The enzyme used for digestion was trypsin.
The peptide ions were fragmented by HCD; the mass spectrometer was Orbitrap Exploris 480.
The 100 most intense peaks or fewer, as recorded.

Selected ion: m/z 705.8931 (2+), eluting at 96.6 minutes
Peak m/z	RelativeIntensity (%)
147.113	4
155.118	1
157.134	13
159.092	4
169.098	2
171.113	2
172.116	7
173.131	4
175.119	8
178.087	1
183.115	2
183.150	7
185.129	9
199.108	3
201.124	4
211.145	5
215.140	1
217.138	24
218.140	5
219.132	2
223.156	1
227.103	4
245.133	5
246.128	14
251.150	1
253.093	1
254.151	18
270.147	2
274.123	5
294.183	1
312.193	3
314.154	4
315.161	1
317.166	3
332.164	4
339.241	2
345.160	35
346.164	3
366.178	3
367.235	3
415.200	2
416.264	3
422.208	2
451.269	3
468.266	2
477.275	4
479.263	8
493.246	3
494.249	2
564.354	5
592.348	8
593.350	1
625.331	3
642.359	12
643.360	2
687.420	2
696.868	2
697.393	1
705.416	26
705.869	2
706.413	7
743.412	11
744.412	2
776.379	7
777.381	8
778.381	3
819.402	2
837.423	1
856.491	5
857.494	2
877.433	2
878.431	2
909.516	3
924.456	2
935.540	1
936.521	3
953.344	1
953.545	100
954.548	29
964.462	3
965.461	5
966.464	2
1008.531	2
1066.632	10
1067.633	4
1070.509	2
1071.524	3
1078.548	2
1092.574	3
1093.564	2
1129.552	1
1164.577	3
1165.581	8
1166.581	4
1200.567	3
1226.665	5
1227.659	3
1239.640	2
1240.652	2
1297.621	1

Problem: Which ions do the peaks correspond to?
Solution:
175.119 → y(1)+ +R
416.264 → y(3)+ +LQ
642.359 → y(5)+ +PE
743.412 → y(6)+ +T
856.491 → y(7)+ +I
953.545 → y(8)+ +P
477.275 → y(8)++
1066.632 → y(9)+ +L
1226.665 → y(10)+ +C(cam)
185.129 → b(2)+ +AI
345.160 → b(3)+ +C(cam)
625.331 → y(5)-NH3+
935.540 → y(8)-H2O+
936.521 → y(8)-NH3+
468.266 → y(8)-H2O++
157.134 → a(2)+
317.166 → a(3)+
171.113 → internal-TP-CO
183.150 → internal-LP-CO
199.108 → internal-TP
211.145 → internal-LP
215.140 → internal-IT
227.103 → internal-PE
246.128 → internal-IC(cam)-CO
274.123 → internal-IC(cam)
294.183 → internal-PIT-H2O
312.193 → internal-PIT
346.164 → b(3)+ iso1
643.360 → y(5)+ iso1
744.412 → y(6)+ iso1
857.494 → y(7)+ iso1
954.548 → y(8)+ iso1
1067.633 → y(9)+ iso1
1227.659 → y(10)+ iso1

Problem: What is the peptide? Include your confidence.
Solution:
#1 AIC(cam)LPITPELQR [secure, 99%]
Likely interfering peptide: MISLSTPWAGSMK/2 at m/z 704.85, with y(1)+ 147.113, b(2)+ 245.133, b(3)+ 332.164, y(4)+ 422.208, y(5)+ 493.246, y(7)+ 776.379, y(9)+ 964.462, y(11)+ 1164.577